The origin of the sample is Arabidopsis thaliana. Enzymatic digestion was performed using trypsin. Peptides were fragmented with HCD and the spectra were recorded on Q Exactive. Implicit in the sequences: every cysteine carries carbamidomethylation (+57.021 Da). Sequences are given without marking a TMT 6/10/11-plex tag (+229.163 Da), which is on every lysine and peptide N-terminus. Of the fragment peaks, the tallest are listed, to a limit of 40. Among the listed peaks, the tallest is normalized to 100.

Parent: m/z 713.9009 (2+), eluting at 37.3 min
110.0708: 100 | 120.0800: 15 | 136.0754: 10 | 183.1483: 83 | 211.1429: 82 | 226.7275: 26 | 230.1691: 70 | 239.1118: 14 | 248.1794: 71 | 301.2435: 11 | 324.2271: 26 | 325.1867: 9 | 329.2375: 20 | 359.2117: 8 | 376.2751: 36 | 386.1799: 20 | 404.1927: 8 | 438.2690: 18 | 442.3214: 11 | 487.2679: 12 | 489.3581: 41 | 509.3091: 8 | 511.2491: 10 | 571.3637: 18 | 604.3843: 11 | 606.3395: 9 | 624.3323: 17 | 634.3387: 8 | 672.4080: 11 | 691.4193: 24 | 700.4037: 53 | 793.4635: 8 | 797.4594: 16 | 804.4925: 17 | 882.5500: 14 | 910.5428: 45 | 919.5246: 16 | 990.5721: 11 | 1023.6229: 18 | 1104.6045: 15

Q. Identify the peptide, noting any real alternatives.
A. VIEEPLIHTF - 90%

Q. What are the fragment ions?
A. 110.07: H immonium, 120.08: F immonium, 230.17: intact tag, 301.24: a1+, 324.23: PLI internal, 329.24: b1+, 386.18: y3-H2O+, 404.19: y3+, 442.32: b2+, 571.36: b3+, 672.41: a4+, 700.40: b4+, 797.46: b5+, 882.55: a6+, 910.54: b6+, 1023.62: b7+

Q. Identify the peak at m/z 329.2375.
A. Identity of m/z 329.2375: b1+ - the first residue (V), charge 1+.

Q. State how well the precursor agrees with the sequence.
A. The m/z should be 713.9108 in theory, so the error is -13.9 ppm.